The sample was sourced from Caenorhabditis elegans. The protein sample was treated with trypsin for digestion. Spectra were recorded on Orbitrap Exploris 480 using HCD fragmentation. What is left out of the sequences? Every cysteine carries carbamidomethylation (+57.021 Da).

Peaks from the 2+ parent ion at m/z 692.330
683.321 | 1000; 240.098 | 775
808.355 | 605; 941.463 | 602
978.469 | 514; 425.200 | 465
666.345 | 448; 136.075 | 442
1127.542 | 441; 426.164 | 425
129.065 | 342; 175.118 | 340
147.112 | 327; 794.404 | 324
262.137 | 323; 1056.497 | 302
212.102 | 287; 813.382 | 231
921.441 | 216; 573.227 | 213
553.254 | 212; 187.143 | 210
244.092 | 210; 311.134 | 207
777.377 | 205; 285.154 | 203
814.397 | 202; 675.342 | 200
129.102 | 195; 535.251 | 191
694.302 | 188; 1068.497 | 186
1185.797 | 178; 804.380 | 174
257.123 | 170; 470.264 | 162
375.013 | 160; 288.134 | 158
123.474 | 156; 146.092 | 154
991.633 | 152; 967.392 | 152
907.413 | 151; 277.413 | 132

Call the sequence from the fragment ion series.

Precursor record: m/z 692.330 | charge 2+ | neutral mass 1382.645 Da.

From a start of water plus a proton (19.018), the y ions read from the C-terminal end:
y1 147.112: +128.094 = K
y2 262.137: +115.025 = D
y3 425.200: +163.063 = Y
y4 553.254: +128.054 = Q
y5 666.345: +113.091 = L/I
y6 794.404: +128.059 = Q
y7 941.463: +147.059 = F
y8 1056.497: +115.034 = D
y9 1127.542: +71.045 = A
Last y ion to whole peptide (MH+): 256.11 = a mass that would fit Q + Q

Putting the steps together: (256.11 Da)ADFQLQYDK. This is not a full sequence. Mass does not tell L from I, so L stands for either.

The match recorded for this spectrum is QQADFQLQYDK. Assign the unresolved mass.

QQ weighs 256.117, for the gap of 256.11.
The whole peptide comes to 1382.647 Da, against 1382.645 measured.

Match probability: 99%
Assigned peaks: 147.11: y1, 262.14: y2, 425.20: y3, 553.25: y4, 666.35: y5, 794.40: y6, 941.46: y7, 1056.50: y8, 1127.54: y9, 257.12: b2, 129.10: y1-H2O, 535.25: y4-H2O, 777.38: y6-NH3, 240.10: b2-NH3, 311.13: b3-NH3, 426.16: b4-NH3, 573.23: b5-NH3, 813.38: b7-H2O, 683.32: p-H2O^2, 136.08: imm(Y)